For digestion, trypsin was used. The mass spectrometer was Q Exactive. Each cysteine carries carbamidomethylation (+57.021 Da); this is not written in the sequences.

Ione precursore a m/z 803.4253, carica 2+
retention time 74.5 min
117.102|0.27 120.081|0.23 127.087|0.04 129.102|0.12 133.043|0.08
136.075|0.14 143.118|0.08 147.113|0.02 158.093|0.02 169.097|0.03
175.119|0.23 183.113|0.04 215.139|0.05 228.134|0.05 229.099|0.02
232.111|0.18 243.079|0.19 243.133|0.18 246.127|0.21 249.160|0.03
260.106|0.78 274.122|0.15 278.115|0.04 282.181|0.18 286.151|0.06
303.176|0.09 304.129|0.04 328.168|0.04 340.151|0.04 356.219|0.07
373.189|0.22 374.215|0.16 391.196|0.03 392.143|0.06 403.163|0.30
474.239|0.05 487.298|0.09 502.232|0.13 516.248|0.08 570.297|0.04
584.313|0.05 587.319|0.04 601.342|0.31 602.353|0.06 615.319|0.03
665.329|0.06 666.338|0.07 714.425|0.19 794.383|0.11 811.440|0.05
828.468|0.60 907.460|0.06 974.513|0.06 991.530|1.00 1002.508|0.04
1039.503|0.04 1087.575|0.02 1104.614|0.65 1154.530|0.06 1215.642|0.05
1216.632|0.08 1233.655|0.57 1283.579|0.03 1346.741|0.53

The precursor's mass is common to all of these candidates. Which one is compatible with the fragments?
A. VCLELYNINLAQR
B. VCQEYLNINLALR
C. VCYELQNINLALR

Select A (VCLELYNINLAQR).

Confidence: secure
Fragment assignments:
C(cam) immonium	133.043
Y immonium	136.075
y1-NH3	158.093
y1	175.119
LE-CO internal	215.139
NI internal	228.134
a2	232.111
LE internal	243.133
CL-CO internal	246.127
b2	260.106
CL internal	274.122
YN internal	278.115
y2-NH3	286.151
y2	303.176
LEL internal	356.219
b3	373.189
y3	374.215
LYN internal	391.196
CLE internal	403.163
a4	474.239
y4	487.298
b4	502.232
CLEL internal	516.248
y5-NH3	584.313
a5	587.319
y5	601.342
b5	615.319
y6	714.425
y7-NH3	811.440
y7	828.468
y8-NH3	974.513
y8	991.530
y9	1104.614
y10-H2O	1215.642
y10-NH3	1216.632
y10	1233.655
y11	1346.741